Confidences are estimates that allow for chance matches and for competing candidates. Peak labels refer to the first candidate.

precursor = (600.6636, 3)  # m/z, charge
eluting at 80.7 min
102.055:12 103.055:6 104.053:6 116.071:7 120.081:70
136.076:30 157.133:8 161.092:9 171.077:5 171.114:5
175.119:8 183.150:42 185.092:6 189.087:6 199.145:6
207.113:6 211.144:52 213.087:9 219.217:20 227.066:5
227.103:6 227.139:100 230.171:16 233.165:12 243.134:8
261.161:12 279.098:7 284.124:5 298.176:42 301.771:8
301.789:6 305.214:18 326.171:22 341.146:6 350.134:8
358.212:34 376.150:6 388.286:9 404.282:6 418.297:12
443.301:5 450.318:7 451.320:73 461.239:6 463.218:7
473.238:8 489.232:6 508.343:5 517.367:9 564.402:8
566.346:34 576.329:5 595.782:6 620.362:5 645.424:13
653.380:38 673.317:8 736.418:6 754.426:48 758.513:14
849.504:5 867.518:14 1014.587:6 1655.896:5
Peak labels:
- 451.320: y1
- 566.346: y2
- 653.380: y3
- 754.426: y4
- 867.518: y5
- 1014.587: y6
- 227.139: b2
- 298.176: b3
- 461.239: b4
- 673.317: b6
- 736.418: y4-H2O
- 849.504: y5-H2O
- 199.145: a2
- 161.092: internal TS-CO
- 171.077: internal TS-H2O
- 183.150: internal PL-CO
- 185.092: internal DP-CO
- 189.087: internal TS
- 211.144: internal PL
- 213.087: internal DP
- 233.165: internal LF-CO
- 261.161: internal LF
- 279.098: internal YD
- 326.171: internal DPL
- 350.134: internal AYD
- 358.212: internal PLF
- 376.150: internal YDP
- 463.218: internal LAYD
- 473.238: internal DPLF
- 489.232: internal YDPL
- 120.081: immonium F
- 136.076: immonium Y
- 305.214: whole tag
ID: (ac)-ALAYDPLFITSDK(tmtpro)
Confidence: 99%
Modified residues: acetylation on the N-terminus and a TMTpro tag on K13; Calculated monoisotopic mass: 1798.9678 Da; Share of listed intensity explained: 75%; Bond coverage: 10 of 12; Stretches of unproven order: A1-L2, D5-P6

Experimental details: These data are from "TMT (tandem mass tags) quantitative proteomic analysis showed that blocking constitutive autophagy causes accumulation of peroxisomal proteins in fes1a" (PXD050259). Species of origin: Arabidopsis thaliana. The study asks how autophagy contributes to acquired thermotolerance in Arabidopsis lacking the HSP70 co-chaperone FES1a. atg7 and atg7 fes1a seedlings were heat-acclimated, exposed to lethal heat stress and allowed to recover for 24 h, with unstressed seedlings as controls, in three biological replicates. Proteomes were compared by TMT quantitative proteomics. Conditions of this sample: material: seedlings; medium: MS solid medium. Protein digestion was performed with trypsin. Which instrument and fragmentation? Q Exactive HF and HCD.